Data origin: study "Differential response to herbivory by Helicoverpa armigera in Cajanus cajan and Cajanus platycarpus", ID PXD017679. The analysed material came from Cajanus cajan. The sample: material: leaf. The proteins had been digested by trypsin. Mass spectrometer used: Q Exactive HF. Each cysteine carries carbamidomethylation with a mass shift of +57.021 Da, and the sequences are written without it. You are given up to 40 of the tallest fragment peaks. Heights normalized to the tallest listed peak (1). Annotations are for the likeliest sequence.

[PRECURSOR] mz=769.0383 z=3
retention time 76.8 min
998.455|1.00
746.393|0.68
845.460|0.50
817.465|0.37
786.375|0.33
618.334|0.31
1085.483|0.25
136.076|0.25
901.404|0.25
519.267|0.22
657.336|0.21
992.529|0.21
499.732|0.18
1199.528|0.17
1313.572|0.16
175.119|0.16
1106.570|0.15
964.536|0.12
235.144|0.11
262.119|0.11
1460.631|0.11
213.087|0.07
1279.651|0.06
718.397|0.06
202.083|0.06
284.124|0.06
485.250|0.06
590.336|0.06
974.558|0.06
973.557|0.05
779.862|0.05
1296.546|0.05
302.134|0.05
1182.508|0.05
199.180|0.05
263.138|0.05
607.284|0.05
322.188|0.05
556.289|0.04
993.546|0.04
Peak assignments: y8 at 998.455 | b6 at 746.393 | b7 at 845.460 | a7 at 817.465 | y6 at 786.375 | b5 at 618.334 | y9 at 1085.483 | Imm-Y at 136.076 | y7 at 901.404 | b4 at 519.267 | y5 at 657.336 | b8 at 992.529 | y8++ at 499.732 | y10 at 1199.528 | y11 at 1313.572 | y1 at 175.119 | b9 at 1106.570 | a8 at 964.536 | FN internal at 262.119 | y12 at 1460.631 | PD internal at 213.087 | a6 at 718.397 | NS internal at 202.083 | ETA-H2O internal at 284.124 | y3 at 485.250 | a5 at 590.336 | y11-NH3 at 1296.546 | ETA internal at 302.134 | y10-NH3 at 1182.508 | y2 at 322.188 | y4 at 556.289
Top candidate: RSQFVQVFNNSPDETAYFR
Certainty: 0.99
Mass error: +0.3 ppm | Intensity explained: 92% | Cleavages seen: 15 of 18 | Measured neutral mass: 2304.093 Da